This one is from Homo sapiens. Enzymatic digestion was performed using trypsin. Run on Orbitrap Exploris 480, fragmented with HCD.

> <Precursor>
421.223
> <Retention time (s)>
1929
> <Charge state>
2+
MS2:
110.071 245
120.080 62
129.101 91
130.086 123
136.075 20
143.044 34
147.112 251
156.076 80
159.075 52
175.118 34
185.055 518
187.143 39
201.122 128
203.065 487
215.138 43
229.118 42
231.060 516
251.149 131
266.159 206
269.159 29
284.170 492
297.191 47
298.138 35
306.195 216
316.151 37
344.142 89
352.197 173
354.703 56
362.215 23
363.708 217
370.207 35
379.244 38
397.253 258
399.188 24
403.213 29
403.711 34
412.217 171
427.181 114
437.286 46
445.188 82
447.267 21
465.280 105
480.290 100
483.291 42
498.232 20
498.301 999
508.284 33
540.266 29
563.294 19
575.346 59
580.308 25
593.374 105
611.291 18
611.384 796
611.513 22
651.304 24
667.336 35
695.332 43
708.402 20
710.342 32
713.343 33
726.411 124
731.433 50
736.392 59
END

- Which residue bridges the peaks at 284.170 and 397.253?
  Spacing 113.083 -> leucine or isoleucine (L/I), residue mass 113.084.

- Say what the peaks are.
  498.301 is y4; 611.384 is y5; 231.060 is b2; 284.170 is y2; 203.065 is a2; 397.253 is y3; 147.112 is y1; 110.071 is H immonium; 363.708 is y6^2; 306.195 is y5^2; 266.159 is y2-H2O; 352.197 is internal TLH; 412.217 is prec-H2O^2; 251.149 is internal LH; 201.122 is internal DL-CO; 726.411 is y6; 130.086 is y1-NH3; 427.181 is b4-H2O; 465.280 is internal LTLH; 593.374 is y5-H2O; 480.290 is y4-H2O; 129.101 is y1-H2O; 344.142 is b3; 445.188 is b4; 354.703 is y6-H2O^2; 297.191 is y5-H2O^2; 695.332 is b6; 215.138 is internal LT; 229.118 is internal DL; 187.143 is internal LT-CO; 379.244 is y3-H2O; 316.151 is a3; 667.336 is a6; 540.266 is b5-H2O; 708.402 is y6-H2O

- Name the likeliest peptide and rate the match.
  #1 DDLTLHK (firm)

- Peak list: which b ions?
  b2, b3, b4 and b6.

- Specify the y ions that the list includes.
  y1, y2, y3, y4, y5 and y6.